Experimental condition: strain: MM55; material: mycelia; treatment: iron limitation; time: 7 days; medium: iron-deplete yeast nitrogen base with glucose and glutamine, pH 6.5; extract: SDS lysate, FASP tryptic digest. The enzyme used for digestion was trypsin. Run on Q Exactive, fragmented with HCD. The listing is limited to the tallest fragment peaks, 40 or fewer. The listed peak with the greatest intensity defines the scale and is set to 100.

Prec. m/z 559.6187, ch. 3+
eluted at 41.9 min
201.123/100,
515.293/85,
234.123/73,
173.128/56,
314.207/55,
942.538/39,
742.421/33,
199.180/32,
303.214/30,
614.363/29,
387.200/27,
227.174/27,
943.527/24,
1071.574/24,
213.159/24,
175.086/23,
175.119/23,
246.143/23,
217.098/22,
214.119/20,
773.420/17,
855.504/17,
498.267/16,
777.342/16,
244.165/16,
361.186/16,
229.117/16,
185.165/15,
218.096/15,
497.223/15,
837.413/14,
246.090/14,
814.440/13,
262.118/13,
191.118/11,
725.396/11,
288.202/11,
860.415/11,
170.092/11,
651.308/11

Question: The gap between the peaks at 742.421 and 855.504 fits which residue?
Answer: The residue mass of leucine or isoleucine (L/I) is 113.084, which matches the gap of 113.083.

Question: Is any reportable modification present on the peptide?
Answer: No, none.

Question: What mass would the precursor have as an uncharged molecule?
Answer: Using (m/z − 1.00728) × 3, the mass is 1675.834 Da.

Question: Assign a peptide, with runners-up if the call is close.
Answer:
* NFVNMESLQVPDRK: almost certain

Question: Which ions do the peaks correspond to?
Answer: a2 = 234.123, b2 = 262.118, y2 = 303.214, b3 = 361.186, y4-NH3 = 498.267, y4 = 515.293, y5 = 614.363, y6-NH3 = 725.396, y6 = 742.421, y7 = 855.504, y8 = 942.538, y9 = 1071.574

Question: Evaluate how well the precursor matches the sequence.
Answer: Calculation gives m/z 559.6190, hence an error of -0.5 ppm.

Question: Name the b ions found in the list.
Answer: b2 and b3.

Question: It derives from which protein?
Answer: Saccharopine dehydrogenase [NAD(+), L-lysine-forming] (MMYC01_209256, A0A175VVA7), residues 248 to 261.